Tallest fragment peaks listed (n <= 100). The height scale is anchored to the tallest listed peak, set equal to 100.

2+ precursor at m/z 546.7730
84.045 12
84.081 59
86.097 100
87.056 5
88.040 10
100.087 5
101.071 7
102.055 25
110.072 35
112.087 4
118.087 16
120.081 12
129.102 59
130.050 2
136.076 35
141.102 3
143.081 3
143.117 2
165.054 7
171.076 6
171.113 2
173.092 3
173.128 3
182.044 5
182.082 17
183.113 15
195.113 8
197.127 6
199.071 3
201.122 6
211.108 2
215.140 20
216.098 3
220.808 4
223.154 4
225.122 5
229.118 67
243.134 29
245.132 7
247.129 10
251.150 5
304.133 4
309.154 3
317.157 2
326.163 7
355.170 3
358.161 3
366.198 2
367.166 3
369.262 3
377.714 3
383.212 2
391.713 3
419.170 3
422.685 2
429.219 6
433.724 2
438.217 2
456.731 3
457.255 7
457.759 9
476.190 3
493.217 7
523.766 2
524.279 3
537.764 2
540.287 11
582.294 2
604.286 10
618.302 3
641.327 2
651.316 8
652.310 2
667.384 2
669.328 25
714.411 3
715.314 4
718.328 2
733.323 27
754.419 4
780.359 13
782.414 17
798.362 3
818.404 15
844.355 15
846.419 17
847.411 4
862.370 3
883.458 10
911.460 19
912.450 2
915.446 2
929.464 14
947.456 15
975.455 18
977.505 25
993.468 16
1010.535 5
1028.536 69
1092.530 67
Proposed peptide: DM(+15.99)RGKELEV (confidence 99%)
Precursor mass error: +3.1 ppm
Backbone bonds with an ion: 7 of 8
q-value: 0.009
Organism: Homo sapiens
Residues the ladder does not order: M2-R3
Annotated peaks: 84.045: immonium E-H2O; 84.081: immonium K-NH3; 86.097: immonium L/I; 88.040: a(1); 102.055: immonium E; 112.087: immonium R-NH3; 118.087: y(1); 199.071: b(2)-CH4SO; 229.118: y(2)-H2O; 247.129: y(2); 355.170: b(3)-CH4SO; 358.161: b(6)-H2O^2; 367.166: b(6)^2; 419.170: b(3); 476.190: b(4); 537.764: precursor-H2O^2; 540.287: b(5)-CH4SO; 604.286: b(5); 669.328: b(6)-CH4SO; 715.314: b(6)-H2O; 733.323: b(6); 782.414: b(7)-CH4SO; 846.419: b(7); 911.460: b(8)-CH4SO; 947.456: a(8); 975.455: b(8); 977.505: y(8); 1092.530: precursor

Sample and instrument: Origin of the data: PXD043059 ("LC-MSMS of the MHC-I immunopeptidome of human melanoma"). The biological material was derived from Homo sapiens. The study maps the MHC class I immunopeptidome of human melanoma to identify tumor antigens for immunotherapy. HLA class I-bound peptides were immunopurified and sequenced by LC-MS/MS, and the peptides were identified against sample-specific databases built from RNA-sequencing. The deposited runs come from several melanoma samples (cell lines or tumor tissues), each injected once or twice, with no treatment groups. A protease was not used on the sample before the peptides were measured. MS instrument: orbitrap.